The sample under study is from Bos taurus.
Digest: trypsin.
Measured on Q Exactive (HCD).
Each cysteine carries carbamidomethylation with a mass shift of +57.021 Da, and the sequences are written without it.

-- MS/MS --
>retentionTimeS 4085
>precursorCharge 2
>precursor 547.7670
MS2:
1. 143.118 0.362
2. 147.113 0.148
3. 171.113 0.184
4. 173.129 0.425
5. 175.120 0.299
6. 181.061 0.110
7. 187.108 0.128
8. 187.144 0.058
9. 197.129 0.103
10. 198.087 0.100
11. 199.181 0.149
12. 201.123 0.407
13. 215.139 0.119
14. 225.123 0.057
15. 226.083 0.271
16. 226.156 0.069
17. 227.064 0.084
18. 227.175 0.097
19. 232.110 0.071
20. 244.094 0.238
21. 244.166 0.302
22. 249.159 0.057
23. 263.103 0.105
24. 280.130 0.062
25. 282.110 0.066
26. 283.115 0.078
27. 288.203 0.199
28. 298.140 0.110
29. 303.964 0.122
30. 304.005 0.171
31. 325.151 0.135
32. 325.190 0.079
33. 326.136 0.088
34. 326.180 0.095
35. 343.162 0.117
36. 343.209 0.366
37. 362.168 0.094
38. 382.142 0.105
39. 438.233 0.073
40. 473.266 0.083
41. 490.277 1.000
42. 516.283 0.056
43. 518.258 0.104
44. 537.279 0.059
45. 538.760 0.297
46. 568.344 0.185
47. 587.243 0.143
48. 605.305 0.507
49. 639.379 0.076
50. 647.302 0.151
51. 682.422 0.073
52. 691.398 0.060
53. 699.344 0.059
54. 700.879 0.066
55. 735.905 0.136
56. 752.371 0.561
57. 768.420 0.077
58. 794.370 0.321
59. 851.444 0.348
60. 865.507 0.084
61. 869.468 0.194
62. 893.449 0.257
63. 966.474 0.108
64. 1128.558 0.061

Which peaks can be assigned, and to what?
175.120 -> y1, 226.083 -> b2-H2O, 227.064 -> b2-NH3, 244.094 -> b2, 263.103 -> int. FD, 325.151 -> b3-H2O, 326.136 -> b3-NH3, 326.180 -> y3-NH3, 343.162 -> b3, 343.209 -> y3, 490.277 -> y4, 538.760 -> parent-H2O++, 587.243 -> b5-H2O, 605.305 -> y5, 752.371 -> y6, 851.444 -> y7, 966.474 -> y8

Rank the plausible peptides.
{"QDVFDFPAR": 0.99}

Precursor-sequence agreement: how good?
Computed m/z 547.7669, giving +0.2 ppm error.